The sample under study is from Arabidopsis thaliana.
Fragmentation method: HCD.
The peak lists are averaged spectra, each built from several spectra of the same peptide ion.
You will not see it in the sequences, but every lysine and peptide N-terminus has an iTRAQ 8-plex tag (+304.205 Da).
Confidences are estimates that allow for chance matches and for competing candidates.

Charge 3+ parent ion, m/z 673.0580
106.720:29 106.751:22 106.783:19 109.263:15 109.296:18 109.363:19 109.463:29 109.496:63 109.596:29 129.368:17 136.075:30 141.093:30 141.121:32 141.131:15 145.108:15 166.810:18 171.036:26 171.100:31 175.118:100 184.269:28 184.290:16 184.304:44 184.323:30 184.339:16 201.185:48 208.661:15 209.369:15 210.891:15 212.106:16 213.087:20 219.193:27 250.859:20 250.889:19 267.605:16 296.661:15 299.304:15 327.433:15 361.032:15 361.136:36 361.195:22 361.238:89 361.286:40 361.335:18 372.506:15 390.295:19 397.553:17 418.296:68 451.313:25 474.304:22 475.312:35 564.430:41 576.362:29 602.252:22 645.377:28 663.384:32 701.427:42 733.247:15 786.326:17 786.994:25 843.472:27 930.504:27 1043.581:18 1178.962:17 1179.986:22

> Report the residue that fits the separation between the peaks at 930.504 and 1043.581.
That is a gap of 113.077, so it matches leucine or isoleucine (L/I) (residue mass 113.084).

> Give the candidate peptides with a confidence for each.
1) IGTSPTLINDNLSVIR: very high, 99%

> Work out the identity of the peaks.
[(175.12, "y(1)+ +R"), (474.30, "y(4)+ +SVI"), (701.43, "y(6)+ +NL"), (930.50, "y(8)+ +ND"), (1043.58, "y(9)+ +I"), (418.30, "b(1)+ +I"), (475.31, "b(2)+ +G"), (576.36, "b(3)+ +T"), (663.38, "b(4)+ +S"), (645.38, "b(4)-H2O+"), (843.47, "b(6)-H2O+"), (390.30, "a(1)+")]

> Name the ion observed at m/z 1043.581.
The peak at m/z 1043.581 comes from y(9)+, that is, the last 9 residues (INDNLSVIR), charge 1+.

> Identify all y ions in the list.
y1, y4, y6, y8 and y9.

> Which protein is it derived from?
ATPase GET3D, chloroplastic (GET3D, Q6DYE4), residues 108 to 123.